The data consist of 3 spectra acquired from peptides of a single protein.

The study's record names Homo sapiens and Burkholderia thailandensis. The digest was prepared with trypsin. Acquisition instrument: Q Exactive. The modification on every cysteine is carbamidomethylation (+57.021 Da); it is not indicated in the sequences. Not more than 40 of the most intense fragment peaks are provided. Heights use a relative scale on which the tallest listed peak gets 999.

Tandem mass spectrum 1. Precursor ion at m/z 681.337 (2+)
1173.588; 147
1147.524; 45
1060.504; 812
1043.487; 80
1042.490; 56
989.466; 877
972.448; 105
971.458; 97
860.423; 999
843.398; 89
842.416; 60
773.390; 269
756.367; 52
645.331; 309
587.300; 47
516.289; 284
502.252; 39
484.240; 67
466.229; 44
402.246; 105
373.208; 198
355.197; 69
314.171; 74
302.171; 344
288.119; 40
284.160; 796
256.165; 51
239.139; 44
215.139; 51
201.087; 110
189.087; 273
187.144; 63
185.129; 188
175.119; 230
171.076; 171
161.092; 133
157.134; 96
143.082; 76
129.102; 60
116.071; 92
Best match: STLAESQENVQR (prob. 0.99)
Ions assigned: 157.134 = internal LA-CO; 161.092 = a2; 171.076 = b2-H2O; 175.119 = y1; 185.129 = internal LA; 187.144 = internal TL-CO; 189.087 = b2; 201.087 = internal AE; 215.139 = internal TL; 284.160 = b3-H2O; 288.119 = internal AES; 302.171 = b3; 314.171 = internal LAE; 355.197 = b4-H2O; 373.208 = b4; 402.246 = y3; 484.240 = b5-H2O; 502.252 = b5; 516.289 = y4; 587.300 = y10²⁺; 645.331 = y5; 756.367 = y6-NH3; 773.390 = y6; 842.416 = y7-H2O; 843.398 = y7-NH3; 860.423 = y7; 971.458 = y8-H2O; 989.466 = y8; 1042.490 = y9-H2O; 1060.504 = y9; 1173.588 = y10

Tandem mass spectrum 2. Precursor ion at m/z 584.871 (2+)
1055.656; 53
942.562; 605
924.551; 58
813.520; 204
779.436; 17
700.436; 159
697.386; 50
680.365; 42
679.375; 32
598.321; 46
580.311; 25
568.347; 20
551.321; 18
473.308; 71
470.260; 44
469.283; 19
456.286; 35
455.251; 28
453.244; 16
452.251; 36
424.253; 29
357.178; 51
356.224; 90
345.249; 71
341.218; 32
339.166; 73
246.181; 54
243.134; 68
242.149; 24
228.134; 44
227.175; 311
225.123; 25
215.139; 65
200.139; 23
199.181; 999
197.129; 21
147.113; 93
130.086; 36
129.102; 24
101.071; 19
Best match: LIELNLQVVK (prob. 0.99)
Ions assigned: 101.071 = imm Q; 129.102 = y1-H2O; 130.086 = y1-NH3; 147.113 = y1; 199.181 = a2; 200.139 = internal LN-CO; 215.139 = internal IE-CO; 225.123 = internal IE-H2O; 227.175 = b2; 228.134 = internal LN; 242.149 = internal LQ; 243.134 = internal IE; 246.181 = y2; 339.166 = internal ELN-H2O; 341.218 = internal LNL; 345.249 = y3; 357.178 = internal ELN; 456.286 = y4-NH3; 470.260 = internal IELN; 473.308 = y4; 700.436 = y6; 813.520 = y7; 924.551 = y8-H2O; 942.562 = y8; 1055.656 = y9

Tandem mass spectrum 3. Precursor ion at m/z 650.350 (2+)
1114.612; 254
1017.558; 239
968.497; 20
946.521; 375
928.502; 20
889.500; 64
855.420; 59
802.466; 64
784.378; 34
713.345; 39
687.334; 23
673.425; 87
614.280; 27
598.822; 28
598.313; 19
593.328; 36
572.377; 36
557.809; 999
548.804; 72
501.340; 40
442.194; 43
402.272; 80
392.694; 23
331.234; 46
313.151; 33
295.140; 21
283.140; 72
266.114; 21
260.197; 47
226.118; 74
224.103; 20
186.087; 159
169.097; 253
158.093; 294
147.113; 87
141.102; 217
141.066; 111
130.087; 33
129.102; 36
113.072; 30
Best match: NAPAGSETAVAALK (prob. 0.99)
Ions assigned: 129.102 = y1-H2O; 130.087 = y1-NH3; 141.102 = internal AP-CO; 147.113 = y1; 158.093 = a2; 169.097 = internal AP; 186.087 = b2; 226.118 = internal PAG; 260.197 = y2; 266.114 = b3-NH3; 283.140 = b3; 313.151 = internal PAGS; 331.234 = y3; 402.272 = y4; 442.194 = internal PAGSE; 501.340 = y5; 548.804 = y12-H2O²⁺; 557.809 = y12²⁺; 572.377 = y6; 593.328 = y13²⁺; 673.425 = y7; 802.466 = y8; 889.500 = y9; 928.502 = y10-H2O; 946.521 = y10; 1017.558 = y11; 1114.612 = y12

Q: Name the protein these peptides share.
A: Phasin family domain protein (C7S16_1344, A0AAW9D6K5, Burkholderia thailandensis).

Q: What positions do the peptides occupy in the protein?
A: LIELNLQVVK (50-59), STLAESQENVQR (60-71), NAPAGSETAVAALK (139-152).

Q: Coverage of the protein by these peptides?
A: The peptides include 36 of the 207 residues of the protein (17%).